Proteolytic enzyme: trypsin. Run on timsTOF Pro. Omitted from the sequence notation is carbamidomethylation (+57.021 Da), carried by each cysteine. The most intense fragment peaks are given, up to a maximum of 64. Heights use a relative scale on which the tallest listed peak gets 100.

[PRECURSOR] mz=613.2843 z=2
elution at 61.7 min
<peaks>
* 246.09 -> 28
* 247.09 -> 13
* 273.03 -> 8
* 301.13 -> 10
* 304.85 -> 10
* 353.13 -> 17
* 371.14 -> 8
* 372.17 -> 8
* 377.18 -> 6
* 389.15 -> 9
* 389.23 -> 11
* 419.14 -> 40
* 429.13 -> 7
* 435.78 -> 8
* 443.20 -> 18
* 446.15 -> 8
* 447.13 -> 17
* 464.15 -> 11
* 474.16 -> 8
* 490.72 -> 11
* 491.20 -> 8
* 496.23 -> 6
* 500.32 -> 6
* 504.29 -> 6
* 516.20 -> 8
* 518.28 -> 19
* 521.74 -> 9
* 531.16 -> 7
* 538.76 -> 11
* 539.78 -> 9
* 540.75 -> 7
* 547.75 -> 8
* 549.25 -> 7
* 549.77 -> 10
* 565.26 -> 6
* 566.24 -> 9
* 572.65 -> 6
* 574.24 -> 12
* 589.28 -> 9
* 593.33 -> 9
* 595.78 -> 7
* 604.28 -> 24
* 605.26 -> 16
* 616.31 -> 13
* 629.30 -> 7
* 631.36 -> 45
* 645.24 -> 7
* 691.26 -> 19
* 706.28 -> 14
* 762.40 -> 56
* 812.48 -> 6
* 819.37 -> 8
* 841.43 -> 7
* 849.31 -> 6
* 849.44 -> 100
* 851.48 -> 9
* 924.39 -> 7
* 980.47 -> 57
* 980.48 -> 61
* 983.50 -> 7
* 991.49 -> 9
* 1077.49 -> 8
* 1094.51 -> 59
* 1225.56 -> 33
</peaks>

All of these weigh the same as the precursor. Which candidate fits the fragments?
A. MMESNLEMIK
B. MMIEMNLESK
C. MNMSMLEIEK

C, sequence MNMSMLEIEK. How many b and y ions match? 2 for A, 1 for B and 6 for C.

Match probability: 0.99
Assigned peaks:
389.23 y(3)
518.28 y(4)
631.36 y(5)
762.40 y(6)
980.47 y(8)
1094.51 y(9)
246.09 b(2)
464.15 b(4)
1077.49 y(9)-NH3
538.76 y(9)-H2O(2+)
446.15 b(4)-H2O
447.13 b(4)-NH3
372.17 internal-EIE